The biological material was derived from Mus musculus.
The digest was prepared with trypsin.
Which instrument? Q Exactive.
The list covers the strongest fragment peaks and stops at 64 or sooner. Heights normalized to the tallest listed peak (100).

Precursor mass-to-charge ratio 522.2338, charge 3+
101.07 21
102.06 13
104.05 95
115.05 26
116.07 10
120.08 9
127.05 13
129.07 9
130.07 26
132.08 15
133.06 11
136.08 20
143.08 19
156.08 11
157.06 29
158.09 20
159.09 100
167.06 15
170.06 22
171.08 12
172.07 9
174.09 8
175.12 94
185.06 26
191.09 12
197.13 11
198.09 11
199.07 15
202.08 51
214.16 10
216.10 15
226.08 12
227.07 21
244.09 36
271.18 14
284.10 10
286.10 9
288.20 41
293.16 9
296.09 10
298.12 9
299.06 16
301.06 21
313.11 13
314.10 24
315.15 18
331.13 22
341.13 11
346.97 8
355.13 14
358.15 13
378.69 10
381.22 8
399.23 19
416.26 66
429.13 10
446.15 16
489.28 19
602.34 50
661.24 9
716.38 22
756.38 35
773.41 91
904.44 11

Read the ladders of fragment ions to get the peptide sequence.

Precursor m/z = 522.2338, charge = 3+, neutral mass = 1563.680 Da.

y ions: C-terminus first, starting mass water plus a proton (19.018):
y1 175.12: +156.10 = R
y2 288.20: +113.08 = L/I
y3 416.26: +128.06 = Q
y4 602.34: +186.08 = W
y5 716.38: +114.04 = N
y6 773.41: +57.03 = G
y7 904.44: +131.03 = M
Gap between the last y ion and the whole peptide (MH+): 660.25 = an open gap

The b-ion series, read from the N-terminus, with a start of 1.007 (one proton):
b2 202.08: +201.07 = a gap consistent with N + S
b3 331.13: +129.05 = E
b4 446.15: +115.02 = D
b6 661.24: +215.09 = a gap consistent with N + T, or Q + S

So far the sequence reads <gap 201.07>ED<gap 215.09>MGNWQLR, with masses in place of the unread parts. L is written for L/I.

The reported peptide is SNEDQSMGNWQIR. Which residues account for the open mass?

SN weighs 201.075, for the gap of 201.07.
QS weighs 215.091, for the gap of 215.09.
The whole peptide comes to 1563.674 Da, against 1563.680 measured.

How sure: 99%
Labelled peaks:
- 101.07: immonium Q
- 102.06: immonium E
- 104.05: immonium M
- 158.09: y1-NH3+
- 159.09: immonium W
- 172.07: int. GN
- 174.09: a2+
- 175.12: y1+
- 185.06: b2-NH3+
- 198.09: int. QS-H2O
- 202.08: b2+
- 216.10: int. QS
- 226.08: int. NE-H2O
- 244.09: int. NE
- 271.18: y2-NH3+
- 288.20: y2+
- 293.16: y4-NH3++
- 313.11: b3-H2O+
- 314.10: b3-NH3+
- 315.15: int. WQ
- 331.13: b3+
- 358.15: int. GNW
- 378.69: y6-NH3++
- 399.23: y3-NH3+
- 416.26: y3+
- 429.13: b4-NH3+
- 446.15: b4+
- 602.34: y4+
- 661.24: b6+
- 716.38: y5+
- 756.38: y6-NH3+
- 773.41: y6+
- 904.44: y7+